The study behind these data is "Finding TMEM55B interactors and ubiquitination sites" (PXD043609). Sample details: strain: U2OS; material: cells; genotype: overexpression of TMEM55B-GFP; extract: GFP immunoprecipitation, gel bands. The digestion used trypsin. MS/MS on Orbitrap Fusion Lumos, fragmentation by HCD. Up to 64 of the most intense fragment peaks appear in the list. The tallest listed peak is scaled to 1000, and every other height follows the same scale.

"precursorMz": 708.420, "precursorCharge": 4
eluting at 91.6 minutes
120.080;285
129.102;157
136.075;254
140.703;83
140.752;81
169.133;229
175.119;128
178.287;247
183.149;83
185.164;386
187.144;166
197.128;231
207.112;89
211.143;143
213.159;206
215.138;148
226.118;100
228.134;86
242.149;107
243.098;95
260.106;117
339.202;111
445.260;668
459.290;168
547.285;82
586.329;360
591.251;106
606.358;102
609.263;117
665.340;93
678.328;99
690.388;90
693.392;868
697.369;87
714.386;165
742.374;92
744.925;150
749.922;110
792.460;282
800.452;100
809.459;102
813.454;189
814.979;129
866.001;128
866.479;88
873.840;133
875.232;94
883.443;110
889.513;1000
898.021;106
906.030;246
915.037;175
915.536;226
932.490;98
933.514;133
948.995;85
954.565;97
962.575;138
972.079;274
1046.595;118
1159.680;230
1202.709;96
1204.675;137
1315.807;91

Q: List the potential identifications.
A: LVNLQHLDLLNNKLVTLPVSFAQLK (confidence 0.99)

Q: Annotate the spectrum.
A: 120.080 -> immonium F; 129.102 -> y1-H2O; 169.133 -> internal PV-CO; 183.149 -> internal LP-CO; 185.164 -> a2; 187.144 -> internal TL-CO; 197.128 -> internal PV; 211.143 -> internal LP; 213.159 -> b2; 215.138 -> internal TL; 228.134 -> internal NL; 242.149 -> internal LQ; 445.260 -> y8²⁺; 459.290 -> y4; 606.358 -> y5; 693.392 -> y6; 749.922 -> b13-NH3²⁺; 792.460 -> y7; 814.979 -> b14²⁺; 889.513 -> y8; 906.030 -> b16-H2O²⁺; 915.037 -> b16²⁺; 915.536 -> b16²⁺ isotope; 933.514 -> b8; 962.575 -> b17-H2O²⁺; 1046.595 -> b9; 1159.680 -> b10; 1202.709 -> y11; 1315.807 -> y12

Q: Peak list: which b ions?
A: b2, b8, b9, b10, b14 and b16.